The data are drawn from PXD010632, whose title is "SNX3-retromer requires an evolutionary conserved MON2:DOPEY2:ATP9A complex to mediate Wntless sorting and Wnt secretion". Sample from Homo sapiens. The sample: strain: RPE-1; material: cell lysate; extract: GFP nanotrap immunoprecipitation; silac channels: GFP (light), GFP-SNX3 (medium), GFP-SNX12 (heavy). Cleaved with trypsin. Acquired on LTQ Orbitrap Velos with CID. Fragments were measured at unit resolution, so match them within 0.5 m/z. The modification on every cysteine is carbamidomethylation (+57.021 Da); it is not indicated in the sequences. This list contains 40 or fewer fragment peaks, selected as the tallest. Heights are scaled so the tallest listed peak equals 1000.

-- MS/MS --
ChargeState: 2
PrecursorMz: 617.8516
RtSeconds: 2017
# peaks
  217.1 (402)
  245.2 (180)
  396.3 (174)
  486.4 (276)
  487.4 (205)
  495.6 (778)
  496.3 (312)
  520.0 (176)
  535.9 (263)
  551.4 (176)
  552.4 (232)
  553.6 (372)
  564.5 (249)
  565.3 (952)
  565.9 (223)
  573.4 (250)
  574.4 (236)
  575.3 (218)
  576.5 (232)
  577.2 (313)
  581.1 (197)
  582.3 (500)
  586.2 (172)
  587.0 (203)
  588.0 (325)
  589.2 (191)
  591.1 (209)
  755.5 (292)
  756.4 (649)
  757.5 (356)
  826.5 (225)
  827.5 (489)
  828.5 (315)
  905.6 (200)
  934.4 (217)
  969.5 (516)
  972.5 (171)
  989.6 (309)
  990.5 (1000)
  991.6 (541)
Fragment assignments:
y_5 582.3
y_7 756.4
y_8 827.5
y_9 990.5
y_10++ 552.4
b_2 245.2
b_9++ 486.4
y_9-H2O 972.5
a_2 217.1
y_7 isotope 757.5
y_8 isotope 828.5
y_9 isotope 991.6
Top candidate: MIYASSK(+4)DAIK(+4) (secure)
Modifications: a SILAC label on K7 and a SILAC label on K11
Formula: C54H83[2H]8N13O17S
Precursor mass error: +0.6 ppm
Intensity explained: 38%
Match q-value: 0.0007
Neutral mass: 1233.689 Da
Order not fixed by the main ion series: K7-A9, I10-K11